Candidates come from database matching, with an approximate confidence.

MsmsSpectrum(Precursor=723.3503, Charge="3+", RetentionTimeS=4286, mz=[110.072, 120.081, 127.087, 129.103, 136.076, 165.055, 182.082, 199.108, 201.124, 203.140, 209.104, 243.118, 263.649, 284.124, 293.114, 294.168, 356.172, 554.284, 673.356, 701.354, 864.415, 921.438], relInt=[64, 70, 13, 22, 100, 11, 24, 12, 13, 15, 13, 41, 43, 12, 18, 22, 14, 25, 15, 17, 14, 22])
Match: RHPYFYGPELLFHAEEY
Match probability: 0.90
Competing matches: none found
Monoisotopic mass: 2167.0163 Da; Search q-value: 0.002; Protein: Albumin (ALB, P35747); Location: 168-184; Organism: Equus caballus; Residues the ladder does not order: R1-H2, P3-Y4, P8-E16
Assigned peaks: 110.07 H immonium, 120.08 F immonium, 136.08 Y immonium, 182.08 y1, 209.10 HA internal, 284.12 GPE internal, 293.11 y2-H2O, 294.17 b2, 356.17 FHA internal, 554.28 b4, 673.36 a5, 701.35 b5, 864.42 b6, 921.44 b7

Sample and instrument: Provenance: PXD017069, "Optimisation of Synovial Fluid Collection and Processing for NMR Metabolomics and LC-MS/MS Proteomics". The analysed material came from Equus caballus. Experimental condition: material: synovial fluid; digestion: Lys-C then trypsin. Proteolysis: trypsin. The experiment used Q Exactive as its mass spectrometer.